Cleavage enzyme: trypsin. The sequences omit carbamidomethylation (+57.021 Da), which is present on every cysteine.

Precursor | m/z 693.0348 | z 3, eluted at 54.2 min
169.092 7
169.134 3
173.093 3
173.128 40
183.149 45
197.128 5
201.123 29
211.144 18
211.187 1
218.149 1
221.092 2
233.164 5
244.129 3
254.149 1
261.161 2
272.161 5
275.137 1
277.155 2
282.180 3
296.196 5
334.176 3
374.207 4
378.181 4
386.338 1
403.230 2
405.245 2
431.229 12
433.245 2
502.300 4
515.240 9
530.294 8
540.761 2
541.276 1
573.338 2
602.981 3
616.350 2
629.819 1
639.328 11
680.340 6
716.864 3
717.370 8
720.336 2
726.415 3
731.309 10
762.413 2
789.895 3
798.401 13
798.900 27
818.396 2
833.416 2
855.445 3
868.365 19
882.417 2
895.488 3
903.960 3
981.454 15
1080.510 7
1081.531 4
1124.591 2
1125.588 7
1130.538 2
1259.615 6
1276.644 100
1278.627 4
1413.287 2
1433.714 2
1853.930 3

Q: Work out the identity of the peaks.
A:
m/z 218.15: y2
m/z 378.18: y3
m/z 515.24: y4
m/z 731.31: y6
m/z 868.37: y7
m/z 981.45: y8
m/z 1080.51: y9
m/z 540.76: y9^2
m/z 1276.64: y11
m/z 716.86: y13^2
m/z 798.40: y14^2
m/z 201.12: b2
m/z 272.16: b3
m/z 1259.62: y11-17
m/z 629.82: y11-18^2
m/z 789.90: y14-17^2
m/z 254.15: b3-18
m/z 173.13: a2
m/z 169.13: int(VP-28)
m/z 183.15: int(PI-28)
m/z 197.13: int(VP)
m/z 211.14: int(PI)
m/z 221.09: int(YG)
m/z 277.16: int(IY)
m/z 282.18: int(IAP)
m/z 296.20: int(VPV)
m/z 334.18: int(IYG)
m/z 374.21: int(PIY)
m/z 431.23: int(PIYG)
m/z 433.25: int(IYGV)
m/z 530.29: int(PIYGV)

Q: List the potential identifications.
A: SIAPIYGVPVVLHTDHCAK
Probability: 99%
Next best: none